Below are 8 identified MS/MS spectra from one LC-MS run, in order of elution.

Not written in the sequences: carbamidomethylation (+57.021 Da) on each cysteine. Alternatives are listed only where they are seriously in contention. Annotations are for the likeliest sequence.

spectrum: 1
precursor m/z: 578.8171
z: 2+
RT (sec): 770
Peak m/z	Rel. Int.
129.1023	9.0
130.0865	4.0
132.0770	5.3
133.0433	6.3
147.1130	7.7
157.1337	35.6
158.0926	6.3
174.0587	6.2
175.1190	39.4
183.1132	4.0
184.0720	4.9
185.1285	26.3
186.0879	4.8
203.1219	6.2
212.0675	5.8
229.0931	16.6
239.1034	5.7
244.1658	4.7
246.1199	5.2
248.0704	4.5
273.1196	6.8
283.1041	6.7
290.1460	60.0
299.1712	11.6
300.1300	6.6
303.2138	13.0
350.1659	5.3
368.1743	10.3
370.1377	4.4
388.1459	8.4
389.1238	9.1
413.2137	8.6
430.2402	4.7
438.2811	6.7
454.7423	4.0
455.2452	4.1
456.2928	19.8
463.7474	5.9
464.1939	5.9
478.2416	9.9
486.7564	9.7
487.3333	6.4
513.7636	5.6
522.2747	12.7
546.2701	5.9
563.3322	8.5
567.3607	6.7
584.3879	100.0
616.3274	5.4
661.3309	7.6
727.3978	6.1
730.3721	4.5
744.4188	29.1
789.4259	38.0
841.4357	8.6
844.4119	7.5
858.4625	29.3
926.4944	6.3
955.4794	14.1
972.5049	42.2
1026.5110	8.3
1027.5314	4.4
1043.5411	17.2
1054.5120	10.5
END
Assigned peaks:
y1+	147.1130
y2+	303.2138
y4+	487.3333
y5+	584.3879
y6+	744.4188
y7+	858.4625
y8+	972.5049
y8++	486.7564
y9+	1043.5411
y9++	522.2747
b2+	185.1285
b3+	299.1712
b4+	413.2137
y1-H2O+	129.1023
y1-NH3+	130.0865
y5-NH3+	567.3607
y6-NH3+	727.3978
y7-NH3+	841.4357
y8-NH3+	955.4794
y8-NH3++	478.2416
y9-NH3+	1026.5110
y9-NH3++	513.7636
a2+	157.1337
internal AN-CO	158.0926
internal AN	186.0879
internal NN	229.0931
internal ANN	300.1300
internal NNC	389.1238
internal PALR	438.2811
immonium C(cam)	133.0433
Likeliest peptide: LANNCPALRK 99%

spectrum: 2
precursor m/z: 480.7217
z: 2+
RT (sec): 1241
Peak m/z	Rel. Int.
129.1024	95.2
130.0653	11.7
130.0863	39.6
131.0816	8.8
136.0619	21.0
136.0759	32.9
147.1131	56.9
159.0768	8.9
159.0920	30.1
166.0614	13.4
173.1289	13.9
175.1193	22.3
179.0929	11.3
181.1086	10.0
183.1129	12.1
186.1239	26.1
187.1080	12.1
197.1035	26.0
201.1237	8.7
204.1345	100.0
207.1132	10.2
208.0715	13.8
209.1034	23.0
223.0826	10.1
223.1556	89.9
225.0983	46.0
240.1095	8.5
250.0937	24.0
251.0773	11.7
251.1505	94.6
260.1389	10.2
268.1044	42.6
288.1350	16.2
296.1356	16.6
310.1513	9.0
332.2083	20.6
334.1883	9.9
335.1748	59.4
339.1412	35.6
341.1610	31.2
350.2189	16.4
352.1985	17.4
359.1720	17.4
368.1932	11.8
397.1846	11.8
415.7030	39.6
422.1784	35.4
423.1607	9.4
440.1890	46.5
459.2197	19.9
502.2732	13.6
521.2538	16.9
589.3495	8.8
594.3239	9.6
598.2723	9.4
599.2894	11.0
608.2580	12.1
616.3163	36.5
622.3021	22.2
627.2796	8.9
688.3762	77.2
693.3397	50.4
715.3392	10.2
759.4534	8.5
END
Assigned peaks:
y1+	147.1131
y2+	204.1345
y3+	335.1748
y4+	521.2538
y5+	622.3021
y6+	693.3397
y7++	415.7030
b2+	268.1044
b3+	339.1412
b4+	440.1890
y1-H2O+	129.1024
y1-NH3+	130.0863
y2-H2O+	186.1239
y2-NH3+	187.1080
b2-H2O+	250.0937
b4-H2O+	422.1784
b5-H2O+	608.2580
a2+	240.1095
internal HAT	310.1513
internal ATW-H2O	341.1610
internal ATW	359.1720
immonium W	159.0920
Likeliest peptide: [Carbamyl]-SHATWMGK 99%

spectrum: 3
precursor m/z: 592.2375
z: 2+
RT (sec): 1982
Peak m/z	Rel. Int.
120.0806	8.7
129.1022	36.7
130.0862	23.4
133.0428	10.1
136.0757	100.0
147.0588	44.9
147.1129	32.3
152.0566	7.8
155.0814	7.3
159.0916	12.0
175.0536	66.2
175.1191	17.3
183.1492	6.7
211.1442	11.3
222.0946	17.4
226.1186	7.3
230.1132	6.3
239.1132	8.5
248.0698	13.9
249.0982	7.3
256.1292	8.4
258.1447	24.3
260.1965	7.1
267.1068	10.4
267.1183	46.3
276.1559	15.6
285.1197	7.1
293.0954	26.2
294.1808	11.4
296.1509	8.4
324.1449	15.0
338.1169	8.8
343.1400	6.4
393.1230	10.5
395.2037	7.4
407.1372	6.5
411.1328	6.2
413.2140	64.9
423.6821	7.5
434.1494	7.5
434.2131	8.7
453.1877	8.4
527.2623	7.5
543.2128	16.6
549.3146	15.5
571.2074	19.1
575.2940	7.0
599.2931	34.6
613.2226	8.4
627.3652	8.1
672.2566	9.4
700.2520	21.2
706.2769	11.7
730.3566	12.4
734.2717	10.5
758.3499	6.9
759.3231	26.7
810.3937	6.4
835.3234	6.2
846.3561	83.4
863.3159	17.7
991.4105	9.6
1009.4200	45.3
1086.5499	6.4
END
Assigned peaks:
y1+	147.1129
y2+	276.1559
y3+	413.2140
y4+	599.2931
y5+	759.3231
y6+	846.3561
y6++	423.6821
y7+	1009.4200
b1+	175.0536
b2+	338.1169
y1-H2O+	129.1022
y1-NH3+	130.0862
y2-H2O+	258.1447
y3-H2O+	395.2037
y7-H2O+	991.4105
b3-H2O+	407.1372
a1+	147.0588
internal HE-CO	239.1132
internal SC	248.0698
internal HE-H2O	249.0982
internal HE	267.1068
internal WH-CO	296.1509
internal WH	324.1449
internal YSC-H2O	393.1230
internal YSC	411.1328
internal SCW	434.1494
internal WHE	453.1877
internal SCWH	571.2074
internal CWHE	613.2226
immonium C(cam)	133.0428
immonium Y	136.0757
immonium W	159.0916
Likeliest peptide: [Carbamyl]-MYSCWHEK 99%

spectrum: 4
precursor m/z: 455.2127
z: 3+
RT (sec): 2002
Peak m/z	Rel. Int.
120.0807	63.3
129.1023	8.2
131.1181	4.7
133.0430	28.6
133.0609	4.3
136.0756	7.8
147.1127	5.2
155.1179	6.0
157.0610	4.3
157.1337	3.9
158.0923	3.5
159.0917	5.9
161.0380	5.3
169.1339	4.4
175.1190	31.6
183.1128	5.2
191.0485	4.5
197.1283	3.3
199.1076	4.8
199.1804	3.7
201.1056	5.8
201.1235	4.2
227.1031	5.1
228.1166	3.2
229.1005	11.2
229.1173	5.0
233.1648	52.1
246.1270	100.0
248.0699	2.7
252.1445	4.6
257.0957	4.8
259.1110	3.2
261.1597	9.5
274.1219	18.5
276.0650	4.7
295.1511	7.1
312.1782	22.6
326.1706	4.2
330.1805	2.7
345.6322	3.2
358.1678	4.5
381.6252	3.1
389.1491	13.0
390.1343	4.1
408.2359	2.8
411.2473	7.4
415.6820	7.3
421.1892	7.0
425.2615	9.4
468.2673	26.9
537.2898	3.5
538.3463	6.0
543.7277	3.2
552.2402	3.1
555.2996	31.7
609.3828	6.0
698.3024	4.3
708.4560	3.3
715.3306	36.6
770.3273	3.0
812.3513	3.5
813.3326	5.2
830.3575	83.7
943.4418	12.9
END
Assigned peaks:
y1+	175.1190
y2+	312.1782
y3+	411.2473
y4+	468.2673
y5+	555.2996
y6+	715.3306
y6++	358.1678
y7+	830.3575
y7++	415.6820
y8+	943.4418
y9++	552.2402
b2+	261.1597
b3+	421.1892
y1-NH3+	158.0923
y2-NH3+	295.1511
y5-H2O+	537.2898
y6-NH3+	698.3024
y7-H2O+	812.3513
y7-NH3+	813.3326
y9-NH3++	543.7277
a2+	233.1648
internal ID-CO	201.1235
internal ID	229.1173
internal LC-CO	246.1270
internal CS	248.0699
internal LC	274.1219
internal DC	276.0650
internal CID	389.1491
immonium F	120.0807
immonium C(cam)	133.0430
Likeliest peptide: FLCIDCSGVHR 99%

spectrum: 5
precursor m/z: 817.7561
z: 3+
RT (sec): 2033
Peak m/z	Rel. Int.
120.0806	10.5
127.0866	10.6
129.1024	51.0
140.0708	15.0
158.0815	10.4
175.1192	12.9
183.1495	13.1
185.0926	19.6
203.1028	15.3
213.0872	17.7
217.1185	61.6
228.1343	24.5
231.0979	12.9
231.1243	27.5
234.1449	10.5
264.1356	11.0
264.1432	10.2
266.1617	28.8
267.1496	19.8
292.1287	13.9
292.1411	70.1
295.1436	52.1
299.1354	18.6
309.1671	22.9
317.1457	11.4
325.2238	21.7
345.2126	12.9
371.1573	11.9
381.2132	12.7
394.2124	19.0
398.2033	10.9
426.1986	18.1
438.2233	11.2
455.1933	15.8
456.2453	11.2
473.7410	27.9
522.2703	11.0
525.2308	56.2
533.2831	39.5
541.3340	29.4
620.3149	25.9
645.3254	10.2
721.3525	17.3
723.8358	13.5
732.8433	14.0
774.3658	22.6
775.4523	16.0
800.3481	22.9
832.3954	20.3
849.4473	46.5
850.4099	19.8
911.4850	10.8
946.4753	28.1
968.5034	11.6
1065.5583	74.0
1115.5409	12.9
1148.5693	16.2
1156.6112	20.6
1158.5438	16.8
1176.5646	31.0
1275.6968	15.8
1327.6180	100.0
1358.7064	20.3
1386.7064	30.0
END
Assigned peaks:
y2+	217.1185
y3+	345.2126
y5+	541.3340
y9+	911.4850
y9++	456.2453
y10+	968.5034
y11+	1065.5583
y11++	533.2831
y13+	1275.6968
b2+	231.0979
b8+	850.4099
b12+	1176.5646
b14+	1386.7064
b2-H2O+	213.0872
b6-H2O+	620.3149
b8-H2O+	832.3954
a2+	203.1028
a12+	1148.5693
a14+	1358.7064
internal PVK	325.2238
internal DPTG	371.1573
internal PGPTGD	525.2308
Likeliest peptide: ETPGRPPDPTGAPLPGPTGDPVKPT 90%

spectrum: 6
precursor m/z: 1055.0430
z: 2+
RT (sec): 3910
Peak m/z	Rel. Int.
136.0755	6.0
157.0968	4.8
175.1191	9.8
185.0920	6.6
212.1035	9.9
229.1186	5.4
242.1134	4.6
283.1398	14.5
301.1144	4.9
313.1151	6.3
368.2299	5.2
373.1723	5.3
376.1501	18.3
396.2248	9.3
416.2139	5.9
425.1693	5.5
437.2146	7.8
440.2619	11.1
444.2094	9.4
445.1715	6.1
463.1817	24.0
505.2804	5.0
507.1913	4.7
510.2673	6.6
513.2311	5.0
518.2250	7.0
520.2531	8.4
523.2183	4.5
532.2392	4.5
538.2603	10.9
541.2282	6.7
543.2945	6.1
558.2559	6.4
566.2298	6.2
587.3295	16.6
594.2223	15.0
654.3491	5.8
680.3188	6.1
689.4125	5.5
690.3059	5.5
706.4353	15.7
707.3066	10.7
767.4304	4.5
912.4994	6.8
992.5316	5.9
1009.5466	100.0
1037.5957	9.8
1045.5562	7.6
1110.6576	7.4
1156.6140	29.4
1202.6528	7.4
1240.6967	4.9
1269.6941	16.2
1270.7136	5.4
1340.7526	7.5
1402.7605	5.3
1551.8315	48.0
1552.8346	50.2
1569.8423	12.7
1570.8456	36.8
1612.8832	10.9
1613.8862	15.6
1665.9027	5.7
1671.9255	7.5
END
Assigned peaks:
y1+	175.1191
y4+	440.2619
y5+	587.3295
y8+	912.4994
y9+	1009.5466
y10+	1156.6140
y11+	1269.6941
y14+	1551.8315
b4+	373.1723
b5+	444.2094
b6+	558.2559
y9-NH3+	992.5316
b6-NH3+	541.2282
a5+	416.2139
internal ANP	283.1398
internal DAN	301.1144
internal PNAL	396.2248
internal PNALF	543.2945
y14+ M+1	1552.8346
Likeliest peptide: SGIDANPNALFPPVEFPAPR 99%

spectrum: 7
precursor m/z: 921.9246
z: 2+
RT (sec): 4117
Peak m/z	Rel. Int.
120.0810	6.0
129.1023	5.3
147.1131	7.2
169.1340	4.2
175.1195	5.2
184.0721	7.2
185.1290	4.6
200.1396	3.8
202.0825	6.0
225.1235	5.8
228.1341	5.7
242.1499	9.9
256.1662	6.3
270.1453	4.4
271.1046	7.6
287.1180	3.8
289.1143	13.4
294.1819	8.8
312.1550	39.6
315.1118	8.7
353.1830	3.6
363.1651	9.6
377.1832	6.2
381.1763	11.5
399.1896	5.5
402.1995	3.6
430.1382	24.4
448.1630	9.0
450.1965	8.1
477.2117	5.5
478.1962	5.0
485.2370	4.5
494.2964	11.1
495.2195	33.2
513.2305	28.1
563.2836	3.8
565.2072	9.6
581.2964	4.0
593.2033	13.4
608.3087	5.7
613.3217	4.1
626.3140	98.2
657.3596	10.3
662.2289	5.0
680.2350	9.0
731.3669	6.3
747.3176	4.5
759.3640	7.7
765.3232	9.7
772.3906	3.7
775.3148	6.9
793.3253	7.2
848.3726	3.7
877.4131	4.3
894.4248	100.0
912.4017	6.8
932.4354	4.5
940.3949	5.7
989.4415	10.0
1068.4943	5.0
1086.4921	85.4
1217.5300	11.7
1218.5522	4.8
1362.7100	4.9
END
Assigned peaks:
y1+	147.1131
y2+	294.1819
y4+	494.2964
y5+	657.3596
y6+	772.3906
y8+	989.4415
y8++	495.2195
y9+	1086.4921
y10+	1217.5300
b2+	225.1235
b3+	312.1550
b4+	399.1896
b5+	513.2305
b6+	626.3140
y1-H2O+	129.1023
y9-H2O+	1068.4943
b4-H2O+	381.1763
b6-H2O+	608.3087
a5+	485.2370
internal SN-H2O	184.0721
internal NL-CO	200.1396
internal SN	202.0825
internal NL	228.1341
internal SSN-H2O	271.1046
internal SSN	289.1143
internal PGC	315.1118
internal LSSN	402.1995
internal PGCD	430.1382
internal PGCDY	593.2033
internal PGCDYS	680.2350
immonium F	120.0810
Likeliest peptide: [Gln->pyro-Glu]-QLSSNLMPGCDYSLFK 99%

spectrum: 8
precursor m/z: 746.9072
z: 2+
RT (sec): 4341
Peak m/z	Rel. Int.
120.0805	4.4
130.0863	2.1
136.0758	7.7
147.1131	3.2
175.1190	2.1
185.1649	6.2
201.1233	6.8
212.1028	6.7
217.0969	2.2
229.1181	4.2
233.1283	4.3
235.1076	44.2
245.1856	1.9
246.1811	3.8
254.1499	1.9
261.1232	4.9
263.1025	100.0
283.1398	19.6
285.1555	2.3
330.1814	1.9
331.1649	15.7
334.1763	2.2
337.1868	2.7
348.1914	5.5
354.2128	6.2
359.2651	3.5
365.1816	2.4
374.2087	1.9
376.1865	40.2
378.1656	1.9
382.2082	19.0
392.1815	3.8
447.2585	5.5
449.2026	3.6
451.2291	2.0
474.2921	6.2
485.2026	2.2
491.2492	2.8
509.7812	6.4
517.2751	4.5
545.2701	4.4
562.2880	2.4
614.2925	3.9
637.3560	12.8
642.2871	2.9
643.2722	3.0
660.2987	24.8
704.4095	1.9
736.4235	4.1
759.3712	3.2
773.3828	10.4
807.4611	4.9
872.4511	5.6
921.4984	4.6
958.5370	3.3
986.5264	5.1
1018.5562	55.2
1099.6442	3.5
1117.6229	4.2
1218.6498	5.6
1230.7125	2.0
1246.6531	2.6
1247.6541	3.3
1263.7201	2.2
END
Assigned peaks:
y1+	147.1131
y2+	246.1811
y3+	359.2651
y4+	474.2921
y5+	637.3560
y6+	736.4235
y7+	807.4611
y8+	921.4984
y9+	1018.5562
y9++	509.7812
y10+	1117.6229
y11+	1230.7125
b2+	263.1025
b3+	376.1865
y1-NH3+	130.0863
a2+	235.1076
a3+	348.1914
internal DI-CO	201.1233
internal PN	212.1028
internal DI	229.1181
internal PNA	283.1398
internal NAV	285.1555
internal AVY	334.1763
internal VYD	378.1656
internal VPNA	382.2082
internal YDI	392.1815
internal AVYD	449.2026
internal VYDI	491.2492
internal PNAVY	545.2701
internal PNAVYD	660.2987
immonium F	120.0805
immonium Y	136.0758
Likeliest peptide: N[Deamidated]FLVPNAVYDIVK 99%

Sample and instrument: The sample comes from Homo sapiens. Sample details: clinical group: histologically normal; time: adult; material: monocytes; extract: basic reversed-phase peptide fractionation; method: basic reversed-phase fractionation, LTQ Orbitrap Elite; fraction: 17. Fragmented by HCD.